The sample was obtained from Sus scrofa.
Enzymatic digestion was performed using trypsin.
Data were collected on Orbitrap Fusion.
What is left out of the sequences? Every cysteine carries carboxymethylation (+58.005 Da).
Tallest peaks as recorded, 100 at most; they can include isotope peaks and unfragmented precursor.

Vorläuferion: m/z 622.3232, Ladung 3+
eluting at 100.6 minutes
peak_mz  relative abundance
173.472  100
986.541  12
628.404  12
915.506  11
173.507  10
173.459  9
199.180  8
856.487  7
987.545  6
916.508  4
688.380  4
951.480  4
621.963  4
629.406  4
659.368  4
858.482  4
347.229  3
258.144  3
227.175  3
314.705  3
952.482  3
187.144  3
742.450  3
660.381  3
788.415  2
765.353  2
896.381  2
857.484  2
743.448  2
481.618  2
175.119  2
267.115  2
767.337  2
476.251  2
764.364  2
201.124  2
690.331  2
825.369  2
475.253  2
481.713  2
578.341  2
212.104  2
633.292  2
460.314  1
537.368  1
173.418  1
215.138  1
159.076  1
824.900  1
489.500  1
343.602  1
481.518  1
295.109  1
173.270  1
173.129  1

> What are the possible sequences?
{"ILYMMDEINNPALTVK": "firm"}

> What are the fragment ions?
a2 (199.180) | b2 (227.175) | y6^2 (314.705) | y3 (347.229) | y4 (460.314) | y6 (628.404) | y6+i (629.406) | y7 (742.450) | y7+i (743.448) | b6 (767.337) | y8 (856.487) | y8+i (857.484) | b7 (896.381)

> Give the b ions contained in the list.
b2, b6 and b7.

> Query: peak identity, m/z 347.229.
What appears at m/z 347.229 is y3, namely the last 3 residues (TVK), charge 1+.